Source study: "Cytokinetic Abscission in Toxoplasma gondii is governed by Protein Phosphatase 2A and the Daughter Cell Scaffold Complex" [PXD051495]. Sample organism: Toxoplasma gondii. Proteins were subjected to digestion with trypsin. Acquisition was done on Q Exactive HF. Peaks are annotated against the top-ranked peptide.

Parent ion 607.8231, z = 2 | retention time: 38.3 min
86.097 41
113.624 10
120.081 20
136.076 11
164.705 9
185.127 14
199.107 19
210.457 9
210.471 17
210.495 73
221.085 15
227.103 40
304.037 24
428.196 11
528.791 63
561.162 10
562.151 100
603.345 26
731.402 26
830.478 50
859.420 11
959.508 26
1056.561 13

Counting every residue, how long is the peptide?
The peptide is 11 residues long.

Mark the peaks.
603.345 = y5 | 731.402 = y6 +Q | 830.478 = y7 +V | 959.508 = y8 +E | 1056.561 = y9 +P | 528.791 = y9++ | 86.097 = imm L/I

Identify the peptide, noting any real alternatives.
SAPEVQEVLSR (confident)

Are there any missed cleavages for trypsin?
Missed cleavages: none.

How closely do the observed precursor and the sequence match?
Taking 607.8224 as the calculated m/z, the error equals +1.1 ppm.

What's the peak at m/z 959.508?
The signal at m/z 959.508 is annotated y8: the last 8 residues (EVQEVLSR), charge 1+.